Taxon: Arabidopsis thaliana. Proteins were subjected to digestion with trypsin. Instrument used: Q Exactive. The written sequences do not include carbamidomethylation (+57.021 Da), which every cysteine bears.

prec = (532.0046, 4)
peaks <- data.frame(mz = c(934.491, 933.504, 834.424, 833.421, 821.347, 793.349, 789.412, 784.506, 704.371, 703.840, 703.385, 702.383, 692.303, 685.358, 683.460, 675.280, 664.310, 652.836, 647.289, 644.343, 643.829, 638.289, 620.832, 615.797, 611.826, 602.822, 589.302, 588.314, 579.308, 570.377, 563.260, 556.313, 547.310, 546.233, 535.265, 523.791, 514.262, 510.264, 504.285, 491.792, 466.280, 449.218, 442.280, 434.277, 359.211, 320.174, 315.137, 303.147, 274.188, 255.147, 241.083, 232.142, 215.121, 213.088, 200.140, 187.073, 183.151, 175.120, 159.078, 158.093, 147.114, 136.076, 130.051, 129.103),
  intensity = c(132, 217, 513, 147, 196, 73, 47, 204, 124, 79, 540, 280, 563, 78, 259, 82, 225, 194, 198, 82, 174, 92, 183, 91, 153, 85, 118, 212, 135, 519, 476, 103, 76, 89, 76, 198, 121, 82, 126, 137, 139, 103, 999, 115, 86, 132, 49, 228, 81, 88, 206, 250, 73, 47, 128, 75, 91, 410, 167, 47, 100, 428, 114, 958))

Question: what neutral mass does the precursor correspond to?
It comes to 2123.989 Da, via (m/z − 1.00728) × 4.

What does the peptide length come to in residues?
Length: 17 residues.

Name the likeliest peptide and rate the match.
YRENEEEEDM[Oxidation]TIKPAVR, probability 99%

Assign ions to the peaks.
175.120 (y1+); 274.188 (y2+); 442.280 (y4+); 570.377 (y5+); 683.460 (y6+); 784.506 (y7+); 466.280 (y8++); 523.791 (y9++); 588.314 (y10++); 652.836 (y11++); 320.174 (b2+); 449.218 (b3+); 563.260 (b4+); 692.303 (b5+); 821.347 (b6+); 158.093 (y1-NH3+); 434.277 (y8-CH4SO++); 491.792 (y9-CH4SO++); 556.313 (y10-CH4SO++); 579.308 (y10-H2O++); 620.832 (y11-CH4SO++); 643.829 (y11-H2O++); 303.147 (b2-NH3+); 546.233 (b4-NH3+); 675.280 (b5-NH3+); 535.265 (a4+); 664.310 (a5+); 793.349 (a6+); 136.076 (imm. Y)